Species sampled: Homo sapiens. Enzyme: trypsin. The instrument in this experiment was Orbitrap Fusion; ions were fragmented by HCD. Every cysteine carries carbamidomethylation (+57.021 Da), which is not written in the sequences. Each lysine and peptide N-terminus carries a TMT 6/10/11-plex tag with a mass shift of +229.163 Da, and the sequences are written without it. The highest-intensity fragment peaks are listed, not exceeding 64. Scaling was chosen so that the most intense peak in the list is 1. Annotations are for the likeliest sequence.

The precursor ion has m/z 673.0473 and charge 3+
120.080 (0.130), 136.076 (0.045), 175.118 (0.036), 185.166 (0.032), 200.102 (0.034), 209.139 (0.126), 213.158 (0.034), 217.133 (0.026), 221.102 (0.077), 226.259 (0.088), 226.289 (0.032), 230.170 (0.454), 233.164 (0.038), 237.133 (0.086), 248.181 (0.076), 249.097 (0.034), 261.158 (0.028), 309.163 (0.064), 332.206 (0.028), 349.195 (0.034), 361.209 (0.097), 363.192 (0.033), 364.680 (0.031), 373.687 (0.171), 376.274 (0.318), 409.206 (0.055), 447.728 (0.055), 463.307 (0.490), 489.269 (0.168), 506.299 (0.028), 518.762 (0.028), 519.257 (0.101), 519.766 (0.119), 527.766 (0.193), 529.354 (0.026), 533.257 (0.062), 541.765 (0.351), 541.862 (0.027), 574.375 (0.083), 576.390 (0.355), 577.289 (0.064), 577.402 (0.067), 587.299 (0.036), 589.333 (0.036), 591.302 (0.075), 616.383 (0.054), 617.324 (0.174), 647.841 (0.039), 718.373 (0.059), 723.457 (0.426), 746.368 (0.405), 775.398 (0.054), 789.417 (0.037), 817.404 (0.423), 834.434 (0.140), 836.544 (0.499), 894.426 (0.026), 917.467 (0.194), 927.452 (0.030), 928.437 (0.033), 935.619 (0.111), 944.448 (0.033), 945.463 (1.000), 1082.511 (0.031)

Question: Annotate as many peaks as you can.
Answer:
m/z 120.080: immonium F
m/z 185.166: int VL-CO
m/z 200.102: int AQ
m/z 209.139: int HV-CO
m/z 213.158: int VL
m/z 230.170: intact tag
m/z 233.164: int LF-CO
m/z 237.133: int HV
m/z 261.158: int LF
m/z 361.209: b1+
m/z 376.274: y1+
m/z 463.307: y2+
m/z 489.269: b2+
m/z 541.765: b7++
m/z 576.390: y3+
m/z 589.333: a3+
m/z 591.302: b8++
m/z 617.324: b3+
m/z 647.841: b9++
m/z 718.373: a4+
m/z 723.457: y4+
m/z 746.368: b4+
m/z 817.404: b5+
m/z 836.544: y5+
m/z 917.467: a6+
m/z 927.452: b6-H2O+
m/z 928.437: b6-NH3+
m/z 935.619: y6+
m/z 945.463: b6+

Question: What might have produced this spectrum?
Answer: MQQEAQHVLFLSK
Probability: 99%